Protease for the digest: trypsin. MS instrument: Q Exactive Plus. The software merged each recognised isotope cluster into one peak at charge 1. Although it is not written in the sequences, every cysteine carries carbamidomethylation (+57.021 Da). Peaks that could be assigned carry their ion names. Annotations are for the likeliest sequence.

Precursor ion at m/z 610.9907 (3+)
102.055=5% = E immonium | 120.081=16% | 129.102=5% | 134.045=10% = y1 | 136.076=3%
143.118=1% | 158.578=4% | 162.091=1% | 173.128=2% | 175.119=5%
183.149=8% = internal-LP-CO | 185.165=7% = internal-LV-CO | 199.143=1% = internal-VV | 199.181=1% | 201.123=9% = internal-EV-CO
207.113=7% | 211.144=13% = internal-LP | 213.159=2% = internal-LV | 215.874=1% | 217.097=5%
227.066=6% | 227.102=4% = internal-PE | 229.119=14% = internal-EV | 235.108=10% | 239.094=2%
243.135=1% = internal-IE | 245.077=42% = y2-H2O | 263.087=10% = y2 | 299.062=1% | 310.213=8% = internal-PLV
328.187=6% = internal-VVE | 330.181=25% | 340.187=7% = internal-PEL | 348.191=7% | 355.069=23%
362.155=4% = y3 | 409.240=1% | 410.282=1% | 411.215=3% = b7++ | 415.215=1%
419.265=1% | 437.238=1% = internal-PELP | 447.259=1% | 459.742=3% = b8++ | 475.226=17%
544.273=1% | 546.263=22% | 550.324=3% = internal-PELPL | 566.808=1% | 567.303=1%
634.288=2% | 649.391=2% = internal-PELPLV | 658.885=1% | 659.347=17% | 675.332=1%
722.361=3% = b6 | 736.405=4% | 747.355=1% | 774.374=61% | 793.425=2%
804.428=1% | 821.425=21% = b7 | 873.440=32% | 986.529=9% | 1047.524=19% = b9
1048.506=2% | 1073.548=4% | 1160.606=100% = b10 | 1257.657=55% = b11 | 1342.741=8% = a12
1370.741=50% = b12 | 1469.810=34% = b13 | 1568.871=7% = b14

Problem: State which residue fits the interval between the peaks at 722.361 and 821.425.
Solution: The step is 99.064; valine (V) has residue mass 99.068 and matches it.

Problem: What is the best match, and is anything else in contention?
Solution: GHRIEEVPELPLVVED - high